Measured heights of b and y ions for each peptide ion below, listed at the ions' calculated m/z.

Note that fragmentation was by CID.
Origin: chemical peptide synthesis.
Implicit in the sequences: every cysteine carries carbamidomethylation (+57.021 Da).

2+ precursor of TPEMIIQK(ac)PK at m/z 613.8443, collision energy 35
199.108 7.00 <b2>
244.166 13.00 <y2>
328.150 20.00 <b3>
384.753 2.00 <y6^2+>
414.271 42.99 <y3>
459.191 25.00 <b4>
514.794 3.00 <y8^2+>
542.330 50.00 <y4>
563.320 50.00 <y9^2+>
572.275 37.99 <b5>
655.414 100.00 <y5>
685.359 18.99 <b6>
768.498 66.99 <y6>
813.417 16.00 <b7>
899.538 39.99 <y7>
983.523 17.00 <b8>
1028.581 27.00 <y8>

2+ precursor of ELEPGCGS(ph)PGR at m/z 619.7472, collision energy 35
232.140 2.00 <y2>
243.134 6.00 <b2>
329.193 7.00 <y3>
372.177 12.00 <b3>
385.636 18.99 <y7^2+>
434.163 100.00 <y8^2+>
496.192 5.00 <y4>
498.684 11.00 <y9^2+>
526.251 7.00 <b5>
553.213 9.00 <y5>
555.226 6.00 <y10^2+>
686.281 2.00 <b6>
713.244 2.00 <y6>
743.303 2.00 <b7>
770.265 2.00 <y7>
867.318 62.01 <y8>
910.301 2.00 <b8>
996.360 2.00 <y9>
1064.375 2.00 <b10>

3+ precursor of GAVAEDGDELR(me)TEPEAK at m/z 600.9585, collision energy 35
218.150 1.00 <y2>
228.134 9.00 <b3>
299.171 8.00 <b4>
422.730 1.00 <y7^2+>
428.214 5.00 <b5>
444.245 3.00 <y4>
479.272 3.00 <y8^2+>
543.241 6.00 <b6>
564.270 2.00 <b11^2+>
573.288 2.00 <y5>
629.817 15.00 <y11^2+>
674.336 1.00 <y6>
679.315 3.00 <b13^2+>
687.331 28.00 <y12^2+>
751.852 77.00 <y13^2+>
787.371 100.00 <y14^2+>
792.363 3.00 <b15^2+>
836.905 13.00 <y15^2+>

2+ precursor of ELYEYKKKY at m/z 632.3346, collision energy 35
243.134 4.00 <b2>
310.176 11.00 <y2>
406.197 2.00 <b3>
429.740 2.00 <y6^2+>
438.271 9.00 <y3>
477.750 4.00 <b7^2+>
511.271 32.01 <y7^2+>
535.240 3.00 <b4>
541.798 100.00 <b8^2+>
566.366 8.00 <y4>
567.813 16.00 <y8^2+>
698.303 3.00 <b5>
729.429 16.00 <y5>
826.398 1.00 <b6>
858.472 9.00 <y6>
954.493 11.00 <b7>
1021.535 13.00 <y7>
1082.588 2.00 <b8>

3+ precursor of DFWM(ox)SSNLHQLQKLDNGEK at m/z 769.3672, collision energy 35
263.103 2.70 <b2>
276.155 1.35 <y2>
333.177 6.76 <y3>
338.169 1.35 <y6^2+>
402.217 2.70 <y7^2+>
447.220 8.11 <y4>
449.182 9.46 <b3>
466.246 2.70 <y8^2+>
522.788 5.40 <y9^2+>
562.247 5.40 <y5>
567.737 2.70 <b9^2+>
586.817 10.81 <y10^2+>
596.217 12.16 <b4>
631.767 2.70 <b10^2+>
655.347 27.03 <y11^2+>
675.331 12.16 <y6>
683.249 12.16 <b5>
688.309 8.11 <b11^2+>
711.889 18.92 <y12^2+>
752.338 36.47 <b12^2+>
803.426 16.21 <y7>
812.426 28.37 <y14^2+>
816.385 5.40 <b13^2+>
855.942 100.00 <y15^2+>
872.927 6.76 <b14^2+>
884.324 2.70 <b7>
929.460 43.24 <y16^2+>
930.441 52.69 <b15^2+>
931.484 8.11 <y8>
987.462 9.46 <b16^2+>
997.408 6.76 <b8>
1015.973 8.11 <b17^2+>
1022.499 41.89 <y17^2+>
1044.568 9.46 <y9>
1080.494 13.51 <b18^2+>
1096.034 4.05 <y18^2+>
1134.467 6.76 <b9>
1262.526 4.05 <b10>
1309.686 2.70 <y11>
1503.669 1.35 <b12>

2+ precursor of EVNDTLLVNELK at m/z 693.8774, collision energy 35
229.118 3.00 <b2>
260.197 5.00 <y2>
343.161 2.00 <b3>
389.239 6.00 <y3>
458.188 4.00 <b4>
503.282 100.00 <y4>
559.236 8.00 <b5>
579.822 9.00 <y10^2+>
602.351 68.99 <y5>
672.320 15.00 <b6>
715.435 85.99 <y6>
785.404 16.00 <b7>
828.519 49.00 <y7>
884.472 23.00 <b8>
929.567 22.00 <y8>
998.515 3.00 <b9>
1044.594 11.00 <y9>
1127.558 4.00 <b10>
1158.636 29.00 <y10>
1240.642 5.00 <b11>

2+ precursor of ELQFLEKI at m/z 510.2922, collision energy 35
243.134 6.90 <b2>
260.197 43.12 <y2>
371.193 13.79 <b3>
389.239 46.56 <y3>
444.745 100.00 <b7^2+>
445.771 6.90 <y7^2+>
502.324 31.03 <y4>
518.261 6.90 <b4>
631.345 8.62 <b5>
649.392 29.32 <y5>
760.388 18.97 <b6>
777.451 12.07 <y6>
888.483 31.03 <b7>
890.535 1.72 <y7>

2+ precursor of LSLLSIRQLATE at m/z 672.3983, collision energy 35
249.108 36.01 <y2>
314.207 6.00 <b3>
320.145 17.00 <y3>
415.740 5.00 <y7^2+>
427.292 9.00 <b4>
433.229 4.00 <y4>
456.287 4.00 <b8^2+>
459.256 2.00 <y8^2+>
512.829 5.00 <b9^2+>
514.324 7.00 <b5>
515.798 4.00 <y9^2+>
548.348 21.00 <b10^2+>
561.288 10.00 <y5>
572.340 12.00 <y10^2+>
598.872 73.00 <b11^2+>
615.856 21.00 <y11^2+>
627.408 12.00 <b6>
717.389 24.00 <y6>
783.509 17.00 <b7>
830.473 14.00 <y7>
911.567 14.00 <b8>
917.505 35.01 <y8>
1024.651 83.01 <b9>
1030.589 10.00 <y9>
1095.688 100.00 <b10>
1143.673 2.00 <y10>
1196.736 8.00 <b11>
1230.705 2.00 <y11>

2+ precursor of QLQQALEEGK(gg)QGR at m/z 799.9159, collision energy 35
232.140 6.00 <y2>
242.150 3.00 <b2>
360.199 37.01 <y3>
370.208 11.00 <b3>
498.267 5.00 <b4>
515.767 2.00 <y8^2+>
551.286 12.00 <y9^2+>
569.304 10.00 <b5>
602.337 20.00 <y4>
615.315 8.00 <y10^2+>
620.320 2.00 <b10^2+>
659.358 100.00 <y5>
679.345 36.01 <y11^2+>
682.388 16.00 <b6>
684.349 17.00 <b11^2+>
735.887 12.00 <y12^2+>
788.401 54.98 <y6>
811.431 7.00 <b7>
917.444 99.02 <y7>
940.473 17.00 <b8>
997.495 3.00 <b9>
1030.528 79.00 <y8>
1101.565 45.00 <y9>
1229.623 25.00 <y10>
1239.633 12.00 <b10>
1357.682 12.00 <y11>
1367.691 9.00 <b11>
1424.713 4.00 <b12>